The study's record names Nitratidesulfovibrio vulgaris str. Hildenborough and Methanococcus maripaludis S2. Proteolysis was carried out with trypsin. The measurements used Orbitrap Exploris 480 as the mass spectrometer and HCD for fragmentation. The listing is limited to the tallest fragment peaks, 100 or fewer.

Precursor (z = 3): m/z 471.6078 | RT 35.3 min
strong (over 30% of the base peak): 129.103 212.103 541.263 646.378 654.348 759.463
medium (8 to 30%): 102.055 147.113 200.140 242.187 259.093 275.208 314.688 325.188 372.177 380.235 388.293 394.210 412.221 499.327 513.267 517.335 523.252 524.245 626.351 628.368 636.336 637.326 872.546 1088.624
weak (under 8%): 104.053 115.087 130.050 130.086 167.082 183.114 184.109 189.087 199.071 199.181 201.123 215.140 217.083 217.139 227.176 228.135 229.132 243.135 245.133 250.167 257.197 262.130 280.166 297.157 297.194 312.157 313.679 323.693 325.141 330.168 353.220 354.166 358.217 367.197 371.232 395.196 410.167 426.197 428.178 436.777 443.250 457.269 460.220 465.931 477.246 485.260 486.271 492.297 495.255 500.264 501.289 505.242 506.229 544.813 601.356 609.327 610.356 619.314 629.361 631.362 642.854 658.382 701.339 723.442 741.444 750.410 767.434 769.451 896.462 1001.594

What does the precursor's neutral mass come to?
It is 1411.802 Da, since (m/z − 1.00728) × 3 gives that value.

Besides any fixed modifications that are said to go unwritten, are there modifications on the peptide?
Negative.

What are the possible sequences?
1) PNISEIIEEIKK (99%)

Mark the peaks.
147.113 is y1, 275.208 is y2, 388.293 is y3, 517.335 is y4, 646.378 is y5, 323.693 is y5²⁺, 759.463 is y6, 380.235 is y6²⁺, 872.546 is y7, 436.777 is y7²⁺, 1001.594 is y8, 1088.624 is y9, 544.813 is y9²⁺, 601.356 is y10²⁺, 658.382 is y11²⁺, 212.103 is b2, 325.188 is b3, 412.221 is b4, 541.263 is b5, 654.348 is b6, 767.434 is b7, 129.103 is y1-H2O, 130.086 is y1-NH3, 257.197 is y2-H2O, 499.327 is y4-H2O, 250.167 is y4-H2O²⁺, 628.368 is y5-H2O, 314.688 is y5-H2O²⁺, 371.232 is y6-H2O²⁺, 492.297 is y8-H2O²⁺, 394.210 is b4-H2O, 395.196 is b4-NH3, 523.252 is b5-H2O, 636.336 is b6-H2O, 637.326 is b6-NH3, 750.410 is b7-NH3, 184.109 is a2, 297.194 is a3, 513.267 is a5, 626.351 is a6, 465.931 is p-NH3³⁺, 183.114 is int. IS-H2O, 189.087 is int. SE-CO, 199.071 is int. SE-H2O, 199.181 is int. II-CO, 200.140 is int. NI-CO, 201.123 is int. IS, 215.140 is int. EI-CO, 217.083 is int. SE, 227.176 is int. II, 228.135 is int. NI, 242.187 is int. IK, 243.135 is int. EI, 259.093 is int. EE, 312.157 is int. ISE-H2O, 330.168 is int. ISE, 354.166 is int. IEE-H2O, 372.177 is int. IEE, 443.250 is int. ISEI, 485.260 is int. EIIE, 102.055 is imm. E